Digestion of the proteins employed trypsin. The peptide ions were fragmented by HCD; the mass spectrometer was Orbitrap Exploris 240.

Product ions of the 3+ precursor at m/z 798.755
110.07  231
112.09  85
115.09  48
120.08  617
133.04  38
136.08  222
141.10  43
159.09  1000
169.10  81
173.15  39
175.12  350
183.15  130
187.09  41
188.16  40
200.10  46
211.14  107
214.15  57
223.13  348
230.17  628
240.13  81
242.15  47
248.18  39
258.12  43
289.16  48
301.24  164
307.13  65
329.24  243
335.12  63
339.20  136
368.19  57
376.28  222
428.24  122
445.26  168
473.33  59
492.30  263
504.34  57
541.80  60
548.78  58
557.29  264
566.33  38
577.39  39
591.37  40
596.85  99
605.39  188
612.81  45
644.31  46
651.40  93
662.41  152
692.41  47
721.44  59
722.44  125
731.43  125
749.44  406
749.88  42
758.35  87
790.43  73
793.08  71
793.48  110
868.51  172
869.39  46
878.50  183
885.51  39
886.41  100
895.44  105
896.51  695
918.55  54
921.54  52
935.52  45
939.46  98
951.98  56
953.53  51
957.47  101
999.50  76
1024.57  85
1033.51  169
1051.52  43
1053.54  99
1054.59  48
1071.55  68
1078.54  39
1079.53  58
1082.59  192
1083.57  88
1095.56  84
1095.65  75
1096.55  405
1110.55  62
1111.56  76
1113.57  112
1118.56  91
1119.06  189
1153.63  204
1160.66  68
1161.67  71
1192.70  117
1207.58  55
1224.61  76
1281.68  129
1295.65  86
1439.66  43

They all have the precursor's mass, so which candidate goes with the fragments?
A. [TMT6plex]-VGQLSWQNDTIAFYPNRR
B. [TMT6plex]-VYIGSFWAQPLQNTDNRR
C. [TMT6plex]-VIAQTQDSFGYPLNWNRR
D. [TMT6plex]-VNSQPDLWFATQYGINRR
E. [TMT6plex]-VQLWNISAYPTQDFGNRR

B
Matched fragment ions of the b and y series: 6 for A, 18 for B, 6 for C, 6 for D and 6 for E.

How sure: 99%
Explained peaks:
- 159.09: W immonium
- 896.51: b6
- 230.17: whole tag
- 120.08: F immonium
- 749.44: b5
- 1096.55: y9-NH3
- 175.12: y1
- 223.13: y3^2+
- 557.29: y9^2+
- 492.30: b2
- 329.24: b1
- 136.08: Y immonium
- 1153.63: b8
- 1082.59: b7
- 605.39: b3
- 878.50: b6-H2O
- 868.51: a6
- 1033.51: y17^2+
- 445.26: y3
- 301.24: a1
- 662.41: b4
- 339.20: internal QPL
- 183.15: internal PL-CO
- 1281.68: b9
- 731.43: b5-H2O
- 428.24: y3-NH3
- 1113.57: y9
- 211.14: internal PL
- 895.44: y15^2+
- 886.41: y7-NH3
- 758.35: y6-NH3
- 1295.65: y11-NH3
- 112.09: R-NH3 immonium
- 1095.56: y9-H2O
- 1224.61: y10-NH3
- 999.50: y8-NH3
- 793.08: prec-NH3^3+
- 721.44: a5
- 548.78: y9-NH3^2+
- 214.15: internal LQ-CO
- 951.98: y16^2+
- 1054.59: a7
- 242.15: internal LQ
- 644.31: y5-NH3
- 200.10: internal AQ
- 612.81: y10-NH3^2+
- 258.12: internal WA
- 749.88: y12^2+
- 577.39: a3